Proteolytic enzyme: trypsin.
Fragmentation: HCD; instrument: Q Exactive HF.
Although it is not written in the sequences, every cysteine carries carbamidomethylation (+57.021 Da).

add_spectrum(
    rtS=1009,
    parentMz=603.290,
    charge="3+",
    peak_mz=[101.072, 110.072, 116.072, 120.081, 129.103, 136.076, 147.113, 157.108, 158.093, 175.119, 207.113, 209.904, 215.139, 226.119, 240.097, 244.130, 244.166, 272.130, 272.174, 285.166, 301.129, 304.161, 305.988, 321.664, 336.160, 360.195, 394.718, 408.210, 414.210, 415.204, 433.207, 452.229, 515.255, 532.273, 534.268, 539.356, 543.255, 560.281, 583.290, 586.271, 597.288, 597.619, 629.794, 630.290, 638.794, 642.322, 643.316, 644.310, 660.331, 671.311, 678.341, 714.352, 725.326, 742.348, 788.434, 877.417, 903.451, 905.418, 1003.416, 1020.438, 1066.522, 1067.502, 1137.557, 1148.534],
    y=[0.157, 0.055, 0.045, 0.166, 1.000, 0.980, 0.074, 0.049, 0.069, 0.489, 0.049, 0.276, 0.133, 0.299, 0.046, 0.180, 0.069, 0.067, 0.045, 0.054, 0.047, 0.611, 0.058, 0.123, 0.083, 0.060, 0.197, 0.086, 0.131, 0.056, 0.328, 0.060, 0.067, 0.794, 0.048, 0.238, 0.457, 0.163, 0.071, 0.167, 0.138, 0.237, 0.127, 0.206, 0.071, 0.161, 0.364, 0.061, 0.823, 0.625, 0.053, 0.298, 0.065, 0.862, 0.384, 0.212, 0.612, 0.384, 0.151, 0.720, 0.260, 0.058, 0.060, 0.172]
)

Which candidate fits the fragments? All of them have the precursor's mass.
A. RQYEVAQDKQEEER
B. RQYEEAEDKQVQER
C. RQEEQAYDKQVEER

C: RQEEQAYDKQVEER. Matched b and y fragment ions: 4 for A, 3 for B and 22 for C.

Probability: 99%
Fragment matches: Imm-Q at 101.07, Imm-Y at 136.08, y1-H2O+ at 157.11, y1-NH3+ at 158.09, y1+ at 175.12, int. DK at 244.13, b4++ at 272.13, b2+ at 285.17, y2+ at 304.16, y5-H2O++ at 321.66, b5++ at 336.16, y6++ at 394.72, b3+ at 414.21, y3+ at 433.21, y7++ at 452.23, a4+ at 515.26, y4+ at 532.27, b4+ at 543.26, y9-H2O++ at 560.28, p-H2O+++ at 597.29, p-NH3+++ at 597.62, b10-H2O++ at 629.79, b10-NH3++ at 630.29, b10++ at 638.79, y5-H2O+ at 642.32, a5+ at 643.32, y5+ at 660.33, b5+ at 671.31, a6+ at 714.35, b6-NH3+ at 725.33, b6+ at 742.35, y6+ at 788.43, a7+ at 877.42, y7+ at 903.45, b7+ at 905.42, b8-NH3+ at 1003.42, b8+ at 1020.44, y8+ at 1066.52, y9+ at 1137.56, b9+ at 1148.53